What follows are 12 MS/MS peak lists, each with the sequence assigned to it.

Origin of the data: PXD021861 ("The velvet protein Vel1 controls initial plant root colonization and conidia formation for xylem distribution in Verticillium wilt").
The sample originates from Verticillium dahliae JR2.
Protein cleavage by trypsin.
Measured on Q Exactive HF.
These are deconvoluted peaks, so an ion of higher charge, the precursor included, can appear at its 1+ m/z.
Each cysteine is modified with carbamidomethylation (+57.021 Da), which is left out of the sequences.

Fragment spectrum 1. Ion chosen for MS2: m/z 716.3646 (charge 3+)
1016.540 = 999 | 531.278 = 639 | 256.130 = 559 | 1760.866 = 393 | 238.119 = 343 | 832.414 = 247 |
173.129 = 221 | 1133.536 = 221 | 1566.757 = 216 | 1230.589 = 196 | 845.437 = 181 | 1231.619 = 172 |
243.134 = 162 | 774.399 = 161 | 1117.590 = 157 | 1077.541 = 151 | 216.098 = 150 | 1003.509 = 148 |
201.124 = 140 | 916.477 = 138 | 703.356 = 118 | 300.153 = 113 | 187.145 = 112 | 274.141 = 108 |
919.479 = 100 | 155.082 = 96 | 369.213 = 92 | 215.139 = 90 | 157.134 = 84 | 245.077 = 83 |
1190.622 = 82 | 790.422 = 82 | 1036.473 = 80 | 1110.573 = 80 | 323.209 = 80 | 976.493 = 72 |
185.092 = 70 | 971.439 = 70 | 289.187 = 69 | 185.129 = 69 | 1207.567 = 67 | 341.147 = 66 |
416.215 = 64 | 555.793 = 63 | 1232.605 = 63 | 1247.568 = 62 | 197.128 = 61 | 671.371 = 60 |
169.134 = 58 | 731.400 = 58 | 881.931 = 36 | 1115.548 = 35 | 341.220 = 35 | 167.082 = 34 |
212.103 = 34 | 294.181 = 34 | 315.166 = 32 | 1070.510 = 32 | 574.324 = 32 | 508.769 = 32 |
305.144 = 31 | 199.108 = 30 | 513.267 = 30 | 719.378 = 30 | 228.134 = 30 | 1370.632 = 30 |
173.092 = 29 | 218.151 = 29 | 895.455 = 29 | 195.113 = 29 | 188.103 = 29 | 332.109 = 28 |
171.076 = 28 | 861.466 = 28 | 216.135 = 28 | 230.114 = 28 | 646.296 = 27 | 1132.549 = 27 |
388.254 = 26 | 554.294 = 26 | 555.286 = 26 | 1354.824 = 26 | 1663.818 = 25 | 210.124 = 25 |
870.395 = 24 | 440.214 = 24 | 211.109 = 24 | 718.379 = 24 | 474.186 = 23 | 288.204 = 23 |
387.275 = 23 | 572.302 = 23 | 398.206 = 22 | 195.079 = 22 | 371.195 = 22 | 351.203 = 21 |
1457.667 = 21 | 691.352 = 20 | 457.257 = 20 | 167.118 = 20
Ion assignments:
531.278	y5
646.296	y6
870.395	y8
971.439	y9
1070.510	y10
1207.567	y11
1370.632	y12
1566.757	y14
1663.818	y15
832.414	y15(2+)
1760.866	y16
173.092	b2
274.141	b3
416.215	y4-18
513.267	y5-18
155.082	b2-18
256.130	b3-18
369.213	b4-18
294.181	internal PPV
554.294	internal PPPVY
691.352	internal PPPVYH
Ranked matches:
1. ATTLPPPVYHVTSHDPETGK, very high
PTMs: none; Molecular formula: C96H147N25O31; Mass error: +1.2 ppm; Backbone bonds with an ion: 12 of 19

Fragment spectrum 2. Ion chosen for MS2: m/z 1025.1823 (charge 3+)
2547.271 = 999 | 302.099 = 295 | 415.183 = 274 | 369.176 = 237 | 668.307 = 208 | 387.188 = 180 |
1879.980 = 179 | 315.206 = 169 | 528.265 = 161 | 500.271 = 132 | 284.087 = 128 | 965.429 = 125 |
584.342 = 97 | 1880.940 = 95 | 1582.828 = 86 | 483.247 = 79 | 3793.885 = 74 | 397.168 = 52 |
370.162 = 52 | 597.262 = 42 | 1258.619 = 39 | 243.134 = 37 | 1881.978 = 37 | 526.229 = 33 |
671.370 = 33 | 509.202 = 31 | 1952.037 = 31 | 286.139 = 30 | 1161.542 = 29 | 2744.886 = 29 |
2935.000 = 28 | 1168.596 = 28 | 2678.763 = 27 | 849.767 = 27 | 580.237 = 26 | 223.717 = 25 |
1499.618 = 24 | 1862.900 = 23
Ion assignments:
315.206	y3
584.342	y6
671.370	y7
1258.619	y12
1582.828	y15
1879.980	y18
302.099	b3
415.183	b4
528.265	b5
284.087	b3-18
397.168	b4-18
387.188	a4
500.271	a5
286.139	internal GDI
369.176	internal APAE
Ranked matches:
1. EGDILPNGANAAAPAEPVKQTTQESPATPAK, high
PTMs: none; Molecular formula: C131H213N37O48; Mass error: -3.7 ppm; Backbone bonds with an ion: 9 of 30

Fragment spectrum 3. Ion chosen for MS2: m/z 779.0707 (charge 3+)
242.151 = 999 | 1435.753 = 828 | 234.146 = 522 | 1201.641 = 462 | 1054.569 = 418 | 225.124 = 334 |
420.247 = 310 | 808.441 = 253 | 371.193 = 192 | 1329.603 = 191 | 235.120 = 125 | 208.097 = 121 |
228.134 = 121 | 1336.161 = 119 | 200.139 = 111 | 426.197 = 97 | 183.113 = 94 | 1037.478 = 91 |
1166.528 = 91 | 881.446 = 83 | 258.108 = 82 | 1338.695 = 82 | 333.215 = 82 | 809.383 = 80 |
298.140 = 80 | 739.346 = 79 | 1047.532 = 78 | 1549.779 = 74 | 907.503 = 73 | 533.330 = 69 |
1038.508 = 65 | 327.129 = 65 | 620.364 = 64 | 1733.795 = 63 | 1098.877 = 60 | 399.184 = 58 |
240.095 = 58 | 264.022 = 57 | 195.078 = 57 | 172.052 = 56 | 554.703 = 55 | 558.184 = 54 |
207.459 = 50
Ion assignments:
234.146	y2
333.215	y3
420.247	y4
533.330	y5
620.364	y6
808.441	y8
907.503	y9
1054.569	y10
1201.641	y11
1338.695	y12
1435.753	y13
1549.779	y14
1047.532	y19(2+)
242.151	b2
371.193	b3
881.446	y16-17(2+)
1038.508	y19-18(2+)
225.124	b2-17
200.139	internal VQ-28
228.134	internal VQ
235.120	internal PH
258.108	internal QE
Ranked matches:
1. LQESVQTNPHFFVTSSISVSK, very high
PTMs: none; Molecular formula: C104H163N27O34; Mass error: +2.0 ppm; Backbone bonds with an ion: 14 of 20

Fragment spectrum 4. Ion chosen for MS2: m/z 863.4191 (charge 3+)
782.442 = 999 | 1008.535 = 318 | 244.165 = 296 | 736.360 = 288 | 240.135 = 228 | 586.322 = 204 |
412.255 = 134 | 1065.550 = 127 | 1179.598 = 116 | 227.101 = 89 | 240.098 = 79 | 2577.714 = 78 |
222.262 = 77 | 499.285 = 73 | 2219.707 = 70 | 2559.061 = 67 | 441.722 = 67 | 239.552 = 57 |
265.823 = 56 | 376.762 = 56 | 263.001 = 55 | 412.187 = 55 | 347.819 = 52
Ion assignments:
244.165	y2
412.255	y4
499.285	y5
586.322	y6
782.442	y8
1008.535	y10
1065.550	y11
1179.598	y12
240.098	b2-18
736.360	b7-18
227.101	internal PE
240.135	internal PAA
Ranked matches:
1. EQEKPAAPGAANGSTNGPEPVSSPAPK, high
PTMs: none; Molecular formula: C109H174N32O41; Mass error: -6.2 ppm; Backbone bonds with an ion: 8 of 26

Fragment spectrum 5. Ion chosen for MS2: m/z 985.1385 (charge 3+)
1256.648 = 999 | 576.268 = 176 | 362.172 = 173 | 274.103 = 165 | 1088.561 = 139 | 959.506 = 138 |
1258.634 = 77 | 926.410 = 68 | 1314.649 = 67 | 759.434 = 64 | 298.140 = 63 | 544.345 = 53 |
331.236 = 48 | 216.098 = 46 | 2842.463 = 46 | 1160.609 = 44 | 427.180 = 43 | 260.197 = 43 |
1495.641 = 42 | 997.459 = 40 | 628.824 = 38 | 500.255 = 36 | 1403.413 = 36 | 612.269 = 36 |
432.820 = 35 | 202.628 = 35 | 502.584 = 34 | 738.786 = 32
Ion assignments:
260.197	y2
331.236	y3
544.345	y5
759.434	y7
959.506	y9
1088.561	y10
1256.648	y12
628.824	y12(2+)
362.172	b3
576.268	b5
1495.641	b13-18
216.098	internal NT
298.140	internal PAE
427.180	internal PAEE
Ranked matches:
1. VDFVDVEYSDENTALPAEEASQNVALK, high
PTMs: none; Molecular formula: C128H197N31O49; Mass error: +2.0 ppm; Backbone bonds with an ion: 9 of 26

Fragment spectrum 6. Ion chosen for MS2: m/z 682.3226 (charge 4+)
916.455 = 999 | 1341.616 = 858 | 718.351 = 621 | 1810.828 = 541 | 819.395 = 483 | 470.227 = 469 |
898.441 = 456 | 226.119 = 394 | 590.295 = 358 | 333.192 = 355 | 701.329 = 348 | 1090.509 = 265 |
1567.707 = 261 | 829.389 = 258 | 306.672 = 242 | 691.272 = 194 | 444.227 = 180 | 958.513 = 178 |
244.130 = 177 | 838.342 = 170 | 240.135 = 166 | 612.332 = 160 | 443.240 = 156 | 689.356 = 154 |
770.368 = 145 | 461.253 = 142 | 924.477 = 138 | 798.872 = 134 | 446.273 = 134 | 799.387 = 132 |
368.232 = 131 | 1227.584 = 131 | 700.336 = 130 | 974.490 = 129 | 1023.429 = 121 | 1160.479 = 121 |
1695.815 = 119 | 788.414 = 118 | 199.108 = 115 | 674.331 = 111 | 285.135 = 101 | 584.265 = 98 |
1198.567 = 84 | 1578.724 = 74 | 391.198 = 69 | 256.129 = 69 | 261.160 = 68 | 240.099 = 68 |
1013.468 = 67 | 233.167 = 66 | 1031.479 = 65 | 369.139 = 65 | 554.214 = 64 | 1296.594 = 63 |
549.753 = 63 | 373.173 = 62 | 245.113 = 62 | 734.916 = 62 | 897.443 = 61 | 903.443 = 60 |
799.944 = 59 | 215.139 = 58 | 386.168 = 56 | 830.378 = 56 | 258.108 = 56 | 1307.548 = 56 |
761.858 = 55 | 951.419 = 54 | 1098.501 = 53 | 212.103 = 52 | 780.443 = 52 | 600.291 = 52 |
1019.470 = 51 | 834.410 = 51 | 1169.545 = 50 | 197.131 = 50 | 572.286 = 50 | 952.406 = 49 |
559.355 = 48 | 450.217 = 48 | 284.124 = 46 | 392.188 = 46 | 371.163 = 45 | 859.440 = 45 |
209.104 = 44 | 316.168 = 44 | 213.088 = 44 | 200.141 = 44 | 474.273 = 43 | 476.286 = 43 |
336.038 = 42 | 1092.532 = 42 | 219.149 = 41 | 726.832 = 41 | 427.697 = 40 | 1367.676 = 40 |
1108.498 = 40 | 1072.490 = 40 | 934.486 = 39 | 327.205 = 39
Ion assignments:
333.192	y2
461.253	y3
590.295	y4
718.351	y5
819.395	y6
916.455	y7
1031.479	y8
244.130	b3
391.198	b4
788.414	b7
859.440	b8
1019.470	b9
1090.509	b10
1227.584	b11
1341.616	b12
770.368	b14(2+)
798.872	b15(2+)
1695.815	b16
1810.828	b17
316.168	y2-17
443.240	y3-18
444.227	y3-17
572.286	y4-18
700.336	y5-18
701.329	y5-17
898.441	y7-18
450.217	y7-17(2+)
1013.468	y8-18
1169.545	y10-18
1367.676	y12-18
226.119	b3-18
1072.490	b10-18
761.858	b14-17(2+)
1578.724	b15-18
199.108	internal PT
209.104	internal HA
212.103	internal NP
213.088	internal DP
233.167	internal FL-28
240.099	internal QE-18
256.129	internal PTG
258.108	internal QE
261.160	internal FL
285.135	internal FH
373.173	internal TGVD
386.168	internal QEQ
470.227	internal PTGVD
584.265	internal PTQEQ
Ranked matches:
1. GSVFLFHACAHNPTGVDPTQEQWK, very high
PTMs: only the fixed ones; Molecular formula: C122H176N34O36S; Mass error: -3.5 ppm; Backbone bonds with an ion: 17 of 23

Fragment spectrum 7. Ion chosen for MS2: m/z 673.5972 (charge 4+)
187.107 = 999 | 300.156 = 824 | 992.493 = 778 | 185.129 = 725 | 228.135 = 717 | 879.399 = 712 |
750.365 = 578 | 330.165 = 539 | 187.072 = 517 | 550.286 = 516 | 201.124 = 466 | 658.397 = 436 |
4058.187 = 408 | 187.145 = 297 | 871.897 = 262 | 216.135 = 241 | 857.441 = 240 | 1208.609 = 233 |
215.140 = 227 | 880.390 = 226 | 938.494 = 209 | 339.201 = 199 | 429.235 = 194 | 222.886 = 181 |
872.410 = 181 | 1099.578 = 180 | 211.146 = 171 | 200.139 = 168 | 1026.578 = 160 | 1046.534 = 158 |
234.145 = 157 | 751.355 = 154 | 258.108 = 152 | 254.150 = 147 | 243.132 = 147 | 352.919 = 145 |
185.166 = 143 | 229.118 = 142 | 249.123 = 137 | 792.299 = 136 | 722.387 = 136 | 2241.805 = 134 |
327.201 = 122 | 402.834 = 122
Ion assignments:
234.145	y2
550.286	y6
750.365	y8
992.493	y10
185.129	b2
300.156	b3
216.135	y2-18
258.108	internal ADA
Ranked matches:
1. LADAETSQGALKDALSKLEAEGATSSK, high
PTMs: none; Molecular formula: C112H191N31O45; Mass error: -0.5 ppm; Backbone bonds with an ion: 6 of 26

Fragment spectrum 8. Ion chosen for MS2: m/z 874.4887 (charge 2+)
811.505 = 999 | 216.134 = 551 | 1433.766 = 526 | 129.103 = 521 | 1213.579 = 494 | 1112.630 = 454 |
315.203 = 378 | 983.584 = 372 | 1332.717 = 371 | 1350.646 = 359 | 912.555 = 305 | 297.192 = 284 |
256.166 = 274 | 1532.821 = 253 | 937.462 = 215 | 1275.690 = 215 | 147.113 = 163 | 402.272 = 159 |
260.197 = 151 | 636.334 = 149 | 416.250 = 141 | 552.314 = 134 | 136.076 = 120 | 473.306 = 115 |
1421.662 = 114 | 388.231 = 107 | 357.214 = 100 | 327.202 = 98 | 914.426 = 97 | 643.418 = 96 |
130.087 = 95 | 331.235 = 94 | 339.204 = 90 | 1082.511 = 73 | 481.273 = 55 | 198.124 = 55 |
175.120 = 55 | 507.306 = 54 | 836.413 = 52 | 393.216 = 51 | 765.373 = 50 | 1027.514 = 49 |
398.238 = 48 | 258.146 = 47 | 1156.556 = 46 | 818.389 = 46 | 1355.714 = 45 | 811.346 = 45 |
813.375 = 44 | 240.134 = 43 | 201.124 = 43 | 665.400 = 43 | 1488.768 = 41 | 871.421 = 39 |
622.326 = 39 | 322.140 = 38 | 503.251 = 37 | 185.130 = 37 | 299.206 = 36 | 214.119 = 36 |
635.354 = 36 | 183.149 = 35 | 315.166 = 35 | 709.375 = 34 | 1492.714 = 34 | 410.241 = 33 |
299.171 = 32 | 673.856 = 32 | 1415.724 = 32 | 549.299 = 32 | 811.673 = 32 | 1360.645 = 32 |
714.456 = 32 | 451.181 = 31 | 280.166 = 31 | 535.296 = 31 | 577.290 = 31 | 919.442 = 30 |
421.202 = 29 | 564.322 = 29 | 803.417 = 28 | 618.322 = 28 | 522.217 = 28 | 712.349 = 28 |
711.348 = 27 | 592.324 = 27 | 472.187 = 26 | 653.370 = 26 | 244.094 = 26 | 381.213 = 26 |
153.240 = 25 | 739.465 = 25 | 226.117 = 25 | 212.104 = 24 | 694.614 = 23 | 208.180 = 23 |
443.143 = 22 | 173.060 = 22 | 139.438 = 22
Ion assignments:
147.113	y1
260.197	y2
331.235	y3
402.272	y4
473.306	y5
643.418	y7
714.456	y8
811.505	y9
912.555	y10
983.584	y11
1112.630	y12
1275.690	y13
1332.717	y14
1433.766	y15
1532.821	y16
216.134	b2
315.203	b3
416.250	b4
636.334	b6
765.373	b7
836.413	b8
937.462	b9
673.856	b14(2+)
709.375	b15(2+)
1488.768	b16
129.103	y1-18
130.087	y1-17
198.124	b2-18
297.192	b3-18
398.238	b4-18
618.322	b6-18
919.442	b9-18
185.130	internal LA
201.124	internal VT
214.119	internal AAA
226.117	internal PAG
240.134	internal VTG-18
256.166	internal LAA
258.146	internal VTG
322.140	internal TGY
327.202	internal LAAA
339.204	internal PAGL
410.241	internal PAGLA
451.181	internal TGYE
136.076	immonium Y
Ranked matches:
1. SKVTGYEATPAGLAAALK, high
PTMs: none; Molecular formula: C78H130N20O25; Mass error: +6.4 ppm; Backbone bonds with an ion: 15 of 17

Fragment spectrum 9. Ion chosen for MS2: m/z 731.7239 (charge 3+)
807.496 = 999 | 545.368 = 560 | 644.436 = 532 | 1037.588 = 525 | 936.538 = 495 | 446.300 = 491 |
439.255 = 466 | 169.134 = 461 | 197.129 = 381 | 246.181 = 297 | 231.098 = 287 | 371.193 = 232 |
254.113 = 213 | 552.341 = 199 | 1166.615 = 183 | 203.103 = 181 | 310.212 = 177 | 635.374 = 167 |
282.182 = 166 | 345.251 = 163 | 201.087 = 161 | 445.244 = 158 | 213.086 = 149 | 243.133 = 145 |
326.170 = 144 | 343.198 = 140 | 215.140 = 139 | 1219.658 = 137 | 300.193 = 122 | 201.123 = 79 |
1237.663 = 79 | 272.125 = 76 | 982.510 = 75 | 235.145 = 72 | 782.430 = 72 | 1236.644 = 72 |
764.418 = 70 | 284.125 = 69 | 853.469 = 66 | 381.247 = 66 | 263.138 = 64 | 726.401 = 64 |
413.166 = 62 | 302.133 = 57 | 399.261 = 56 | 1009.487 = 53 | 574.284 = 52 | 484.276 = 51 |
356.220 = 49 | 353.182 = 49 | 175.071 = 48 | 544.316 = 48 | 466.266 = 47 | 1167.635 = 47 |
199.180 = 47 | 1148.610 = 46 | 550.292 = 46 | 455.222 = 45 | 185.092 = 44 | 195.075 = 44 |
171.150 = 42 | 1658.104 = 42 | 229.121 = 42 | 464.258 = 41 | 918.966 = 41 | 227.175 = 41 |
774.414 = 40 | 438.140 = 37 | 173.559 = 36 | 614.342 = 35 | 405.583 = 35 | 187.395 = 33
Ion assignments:
246.181	y2
345.251	y3
446.300	y4
545.368	y5
644.436	y6
807.496	y7
936.538	y8
1037.588	y9
1166.615	y10
1237.663	y11
175.071	b2
272.125	b3
371.193	b4
484.276	b5
726.401	b7
215.140	y4-17(2+)
1148.610	y10-18
1219.658	y11-18
254.113	b3-18
353.182	b4-18
466.266	b5-18
343.198	a4
169.134	internal PV-28
185.092	internal SP
197.129	internal PV
201.087	internal EA
201.123	internal VT
203.103	internal TE-28
213.086	internal TE-18
231.098	internal TE
235.145	internal YV-28
243.133	internal IE
263.138	internal YV
282.182	internal VVT-18
284.125	internal TEA-18
300.193	internal VVT
302.133	internal TEA
310.212	internal PVI
356.220	internal IEL
399.261	internal VVTV
439.255	internal PVIE
552.341	internal PVIEL
Ranked matches:
1. SSPVIELTEAETEYVVTVVK, very high
PTMs: none; Molecular formula: C98H161N21O35; Mass error: +1.6 ppm; Backbone bonds with an ion: 15 of 19

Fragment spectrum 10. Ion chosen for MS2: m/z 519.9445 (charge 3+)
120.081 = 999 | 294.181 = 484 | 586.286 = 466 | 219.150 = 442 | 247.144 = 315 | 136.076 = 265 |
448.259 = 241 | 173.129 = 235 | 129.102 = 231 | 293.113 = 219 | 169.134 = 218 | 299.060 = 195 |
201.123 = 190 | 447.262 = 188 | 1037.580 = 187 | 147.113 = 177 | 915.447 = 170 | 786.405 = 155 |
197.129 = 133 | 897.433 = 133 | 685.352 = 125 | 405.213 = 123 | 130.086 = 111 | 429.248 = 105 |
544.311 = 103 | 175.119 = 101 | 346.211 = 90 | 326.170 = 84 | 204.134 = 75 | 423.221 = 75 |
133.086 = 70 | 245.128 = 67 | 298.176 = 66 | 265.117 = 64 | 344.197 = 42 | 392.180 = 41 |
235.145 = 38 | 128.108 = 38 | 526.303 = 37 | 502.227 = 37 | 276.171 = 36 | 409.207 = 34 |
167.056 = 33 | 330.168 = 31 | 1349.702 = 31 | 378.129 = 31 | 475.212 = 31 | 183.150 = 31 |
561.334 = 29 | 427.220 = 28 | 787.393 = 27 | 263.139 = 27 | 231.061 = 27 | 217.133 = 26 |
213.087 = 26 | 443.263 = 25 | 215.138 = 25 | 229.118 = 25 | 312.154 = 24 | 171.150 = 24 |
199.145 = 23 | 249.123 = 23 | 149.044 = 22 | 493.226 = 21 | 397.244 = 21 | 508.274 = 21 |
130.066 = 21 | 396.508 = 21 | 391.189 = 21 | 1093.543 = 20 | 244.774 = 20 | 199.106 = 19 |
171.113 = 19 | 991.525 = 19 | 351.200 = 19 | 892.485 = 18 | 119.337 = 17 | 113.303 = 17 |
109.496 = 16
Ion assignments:
147.113	y1
294.181	y2
423.221	y3
586.286	y4
685.352	y5
786.405	y6
915.447	y7
247.144	b2
346.211	b3
447.262	b4
544.311	b5
129.102	y1-18
130.086	y1-17
276.171	y2-18
405.213	y3-18
897.433	y7-18
1093.543	y9-18
429.248	b4-18
526.303	b5-18
219.150	a2
169.134	internal PV-28
171.113	internal TP-28
171.150	internal VV-28
173.129	internal VT-28
197.129	internal PV
199.106	internal TP
199.145	internal VV
201.123	internal VT
229.118	internal VE
235.145	internal VY-28
263.139	internal VY
265.117	internal YE-28
293.113	internal YE
298.176	internal VTP
312.154	internal VET-18
326.170	internal PVE
330.168	internal VET
392.180	internal VYE
397.244	internal VVTP
427.220	internal TPVE
493.226	internal ETVY
120.081	immonium F
136.076	immonium Y
Ranked matches:
1. FVVTPVETVYEFK, very high
PTMs: none; Molecular formula: C76H112N14O21; Mass error: -0.6 ppm; Backbone bonds with an ion: 11 of 12

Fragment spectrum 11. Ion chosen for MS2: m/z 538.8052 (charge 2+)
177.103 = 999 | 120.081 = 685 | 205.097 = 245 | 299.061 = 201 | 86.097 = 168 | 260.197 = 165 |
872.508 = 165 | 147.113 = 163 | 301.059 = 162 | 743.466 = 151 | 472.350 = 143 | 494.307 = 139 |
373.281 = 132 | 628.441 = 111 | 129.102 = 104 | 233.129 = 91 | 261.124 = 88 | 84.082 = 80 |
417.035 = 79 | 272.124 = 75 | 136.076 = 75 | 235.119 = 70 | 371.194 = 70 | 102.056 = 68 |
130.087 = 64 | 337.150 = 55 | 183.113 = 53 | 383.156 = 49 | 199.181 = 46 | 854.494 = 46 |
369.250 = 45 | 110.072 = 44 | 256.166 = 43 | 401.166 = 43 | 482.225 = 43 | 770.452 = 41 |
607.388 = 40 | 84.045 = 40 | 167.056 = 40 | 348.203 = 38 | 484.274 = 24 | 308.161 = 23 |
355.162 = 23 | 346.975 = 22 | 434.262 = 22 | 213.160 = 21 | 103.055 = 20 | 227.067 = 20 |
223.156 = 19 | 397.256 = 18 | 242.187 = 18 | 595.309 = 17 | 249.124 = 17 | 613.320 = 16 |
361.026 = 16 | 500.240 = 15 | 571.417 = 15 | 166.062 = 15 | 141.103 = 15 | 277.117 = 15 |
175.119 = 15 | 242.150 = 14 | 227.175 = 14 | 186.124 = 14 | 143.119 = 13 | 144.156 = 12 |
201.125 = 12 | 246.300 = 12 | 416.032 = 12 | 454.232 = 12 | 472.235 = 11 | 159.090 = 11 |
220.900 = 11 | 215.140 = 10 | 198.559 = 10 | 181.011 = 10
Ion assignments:
147.113	y1
260.197	y2
373.281	y3
472.350	y4
571.417	y5
628.441	y6
743.466	y7
872.508	y8
205.097	b2
129.102	y1-18
130.087	y1-17
242.187	y2-18
854.494	y8-18
177.103	a2
199.181	internal LL-28
213.160	internal VL
227.175	internal LL
249.124	internal FE-28
256.166	internal GVV
272.124	internal DGV
277.117	internal FE
369.250	internal GVVL
371.194	internal DGVV
401.166	internal EDGV
84.045	immonium E-18
84.082	immonium K-17
86.097	immonium L/I
102.056	immonium E
120.081	immonium F
Ranked matches:
1. GFEDGVVLLK, very high
PTMs: none; Molecular formula: C50H81N11O15; Mass error: +4.2 ppm; Backbone bonds with an ion: 8 of 9

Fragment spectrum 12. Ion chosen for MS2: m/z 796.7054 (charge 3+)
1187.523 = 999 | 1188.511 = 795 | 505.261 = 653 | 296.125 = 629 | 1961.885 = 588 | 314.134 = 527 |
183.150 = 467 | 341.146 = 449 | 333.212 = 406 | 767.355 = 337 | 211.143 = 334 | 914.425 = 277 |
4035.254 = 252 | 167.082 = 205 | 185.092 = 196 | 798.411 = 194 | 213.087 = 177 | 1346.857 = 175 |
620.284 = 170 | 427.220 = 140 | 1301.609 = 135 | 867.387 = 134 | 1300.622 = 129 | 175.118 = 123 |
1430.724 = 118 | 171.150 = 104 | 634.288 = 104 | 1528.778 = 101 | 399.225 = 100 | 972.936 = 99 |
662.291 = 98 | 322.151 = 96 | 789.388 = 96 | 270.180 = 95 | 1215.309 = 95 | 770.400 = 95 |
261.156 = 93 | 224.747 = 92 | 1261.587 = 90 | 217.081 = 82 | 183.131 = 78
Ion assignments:
333.212	y3
505.261	y5
620.284	y6
914.425	y8
1187.523	y11
1961.885	y18
211.143	b2
427.220	b4
767.355	b7
972.936	y18-17(2+)
183.150	a2
270.180	a3
399.225	a4
167.082	internal PS-18
185.092	internal PS
213.087	internal PD
217.081	internal SE
296.125	internal PSE-18
314.134	internal PSE
322.151	internal PSH
341.146	internal PDQ
662.291	internal PDQPSH
Ranked matches:
1. LPSEPDQPSHIGTDFFDGDSVK, high
PTMs: none; Molecular formula: C105H154N26O38; Mass error: +1.1 ppm; Backbone bonds with an ion: 8 of 21